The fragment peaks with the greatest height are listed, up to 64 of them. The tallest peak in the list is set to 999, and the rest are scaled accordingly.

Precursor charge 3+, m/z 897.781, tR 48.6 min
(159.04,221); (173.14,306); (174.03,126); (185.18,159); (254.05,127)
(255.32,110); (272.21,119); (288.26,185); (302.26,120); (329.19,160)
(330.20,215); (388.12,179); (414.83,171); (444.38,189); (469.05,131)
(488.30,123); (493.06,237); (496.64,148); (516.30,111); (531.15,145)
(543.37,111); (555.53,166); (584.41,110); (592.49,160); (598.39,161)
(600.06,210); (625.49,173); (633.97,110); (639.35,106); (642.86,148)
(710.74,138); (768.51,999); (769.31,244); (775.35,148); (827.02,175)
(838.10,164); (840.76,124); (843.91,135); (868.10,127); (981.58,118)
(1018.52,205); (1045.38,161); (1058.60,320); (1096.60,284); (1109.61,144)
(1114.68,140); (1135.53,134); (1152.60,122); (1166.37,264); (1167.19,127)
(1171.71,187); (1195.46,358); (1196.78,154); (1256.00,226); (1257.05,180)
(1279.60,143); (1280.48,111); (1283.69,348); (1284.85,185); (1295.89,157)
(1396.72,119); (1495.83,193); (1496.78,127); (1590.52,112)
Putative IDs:
1. DRPQEADGIDSVIVVDNVPQVGPDR selected as M+1: high
PTMs: none | Elemental formula: C113H184N34O42 | Theoretical neutral mass: 2689.3307 Da | Matched intensity: 32% | Bonds covered: 9 of 24 | Measured neutral mass: 2690.321 Da (M+1 peak)
Assigned peaks: 768.51 = y7 | 1195.46 = y11 | 1283.69 = b12 | 1096.60 = y10 | 769.31 = y7 isotope | 1495.83 = b14 | 444.38 = y4 | 1284.85 = b12 isotope | 598.39 = a5 or y11++ | 185.18 = b3++ | 1496.78 = b14 isotope | 1152.60 = b22++ or y22-H2O++ | 1396.72 = b13 | 981.58 = y9 | 543.37 = y5

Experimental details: Species listed for the study: Homo sapiens and Human coronavirus OC43. Sample details: strain: HEK293; material: cells. Digest: trypsin. Peptides were fragmented with HCD and the spectra were recorded on Orbitrap Fusion Lumos. Fragment masses are of low resolution, good to about 0.5 m/z.